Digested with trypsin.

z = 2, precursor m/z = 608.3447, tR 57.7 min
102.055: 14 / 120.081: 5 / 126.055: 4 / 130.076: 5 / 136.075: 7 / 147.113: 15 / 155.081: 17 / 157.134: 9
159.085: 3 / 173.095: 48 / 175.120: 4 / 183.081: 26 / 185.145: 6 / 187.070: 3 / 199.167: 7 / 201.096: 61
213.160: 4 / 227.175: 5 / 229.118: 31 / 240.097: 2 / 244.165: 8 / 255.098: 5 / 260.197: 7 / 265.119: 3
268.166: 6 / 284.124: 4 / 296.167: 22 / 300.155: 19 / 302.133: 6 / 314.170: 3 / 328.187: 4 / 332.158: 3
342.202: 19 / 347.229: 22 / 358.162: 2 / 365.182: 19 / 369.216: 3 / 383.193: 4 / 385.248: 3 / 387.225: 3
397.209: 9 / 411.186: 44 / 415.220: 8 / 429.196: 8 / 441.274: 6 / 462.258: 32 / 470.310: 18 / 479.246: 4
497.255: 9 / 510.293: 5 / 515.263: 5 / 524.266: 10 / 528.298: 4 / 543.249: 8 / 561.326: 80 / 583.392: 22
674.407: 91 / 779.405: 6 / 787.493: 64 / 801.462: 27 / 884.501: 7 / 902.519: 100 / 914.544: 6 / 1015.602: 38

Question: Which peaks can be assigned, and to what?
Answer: {"902.519": "y8", "674.407": "y6", "561.326": "y5", "787.493": "y7", "411.186": "b4-H2O", "1015.602": "y9", "462.258": "y4", "229.118": "LD internal", "347.229": "y3", "300.155": "ALD internal", "342.202": "LDL internal", "147.113": "y1", "102.055": "a1", "524.266": "b5-H2O", "415.220": "IVDS internal", "429.196": "b4", "884.501": "y8-H2O", "260.197": "y2", "441.274": "DLIV internal", "302.133": "VDS internal", "227.175": "LI internal", "284.124": "VDS-H2O internal", "328.187": "IVD internal", "213.160": "IV internal", "314.170": "b3", "385.248": "y7-H2O^2+"}

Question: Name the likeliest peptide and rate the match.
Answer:
* EALDLIVDSIK | 99%

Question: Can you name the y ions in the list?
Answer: y1, y2, y3, y4, y5, y6, y7, y8 and y9.